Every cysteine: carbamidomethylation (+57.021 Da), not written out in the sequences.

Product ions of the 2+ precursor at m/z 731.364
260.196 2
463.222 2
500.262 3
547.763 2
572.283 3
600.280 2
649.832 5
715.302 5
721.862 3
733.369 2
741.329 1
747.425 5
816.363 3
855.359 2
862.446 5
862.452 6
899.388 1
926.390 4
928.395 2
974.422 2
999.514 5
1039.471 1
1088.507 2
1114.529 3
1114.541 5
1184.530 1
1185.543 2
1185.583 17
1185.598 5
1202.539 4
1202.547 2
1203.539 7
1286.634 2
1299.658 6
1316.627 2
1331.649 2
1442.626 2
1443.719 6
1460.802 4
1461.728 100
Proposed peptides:
#1 YLADHDTTGLDIK | secure
Elemental formula: C64H100N16O23
Monoisotopic mass: 1460.7147 Da
Matched intensity: 73%
Cleavages seen: 9 of 12
Taxon: Chryseobacterium nematophagum
Residues the ladder does not order: T8-G9, L10-D11, I12-K13
Assignments: 260.196 is y(2), 463.222 is b(4), 500.262 is y(9)(2+), 572.283 is a(5), 600.280 is b(5), 649.832 is y(12)(2+), 715.302 is b(6), 747.425 is y(7), 816.363 is b(7), 862.452 is y(8), 899.388 is b(8)-18, 974.422 is b(9), 999.514 is y(9), 1114.541 is y(10), 1184.530 is b(11)-18, 1185.543 is b(11)-18 M+1, 1185.583 is y(11), 1202.539 is b(11), 1461.728 is precursor

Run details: Origin (species): Chryseobacterium nematophagum. Sample conditions: material: culture supernatant (secreted proteins); time: overnight culture; extract: TCA precipitation. Proteins were proteolysed with trypsin. Which instrument? timsTOF HT.